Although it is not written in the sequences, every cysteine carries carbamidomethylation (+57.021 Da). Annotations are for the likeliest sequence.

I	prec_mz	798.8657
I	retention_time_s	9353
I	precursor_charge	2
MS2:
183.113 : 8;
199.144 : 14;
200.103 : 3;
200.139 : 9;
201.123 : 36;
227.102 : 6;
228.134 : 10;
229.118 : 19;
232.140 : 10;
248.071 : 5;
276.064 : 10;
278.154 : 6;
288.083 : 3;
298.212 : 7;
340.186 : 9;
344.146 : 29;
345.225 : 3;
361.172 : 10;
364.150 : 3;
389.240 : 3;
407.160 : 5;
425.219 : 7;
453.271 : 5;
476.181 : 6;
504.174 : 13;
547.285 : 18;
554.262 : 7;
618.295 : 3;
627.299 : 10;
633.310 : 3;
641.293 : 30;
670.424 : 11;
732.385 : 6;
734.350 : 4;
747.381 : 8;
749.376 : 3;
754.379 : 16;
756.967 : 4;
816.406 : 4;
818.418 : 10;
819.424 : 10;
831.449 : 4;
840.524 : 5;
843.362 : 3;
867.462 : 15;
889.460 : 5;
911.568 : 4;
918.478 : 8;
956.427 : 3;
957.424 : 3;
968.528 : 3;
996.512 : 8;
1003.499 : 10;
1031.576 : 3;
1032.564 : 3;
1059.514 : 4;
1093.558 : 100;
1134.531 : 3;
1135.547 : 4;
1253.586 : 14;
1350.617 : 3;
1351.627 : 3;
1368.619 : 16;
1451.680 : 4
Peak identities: a2 201.123 | int(PE) 227.102 | b2 229.118 | int(DC-CO) 248.071 | int(DC) 276.064 | y2 278.154 | int(PEL) 340.186 | b3 344.146 | int(SEF) 364.150 | y3 425.219 | int(PELI) 453.271 | a4 476.181 | b4 504.174 | y9++ 547.285 | y4 554.262 | y10-H2O++ 618.295 | y10++ 627.299 | y5 641.293 | y6 754.379 | b7 843.362 | y7 867.462 | b8 956.427 | b8 iso1 957.424 | y8 996.512 | y9 1093.558 | y10 1253.586 | y11-H2O 1350.617 | y11-H2O iso1 1351.627 | y11 1368.619
Proposed peptide: N[Deamidated]LDCPELISEFMK
Reliability: confident
Close rivals: -
Chemical formula: C69H109N15O24S2
Theoretical neutral mass: 1595.7211 Da
Mass error: -2.7 ppm
Matched intensity: 66%
Bonds covered: 10 of 12
Residues whose order the peaks leave open: N1-L2, M12-K13

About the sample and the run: The sample analysed here came from Homo sapiens. Recorded for this sample: run type: fraction series; material: cell lysate tryptic digest; method: 2D SCX-RP UHPLC-MS/MS, long gradients; fraction: SCX 10 mM salt step. The protease used was trypsin. MS/MS fragmentation: HCD.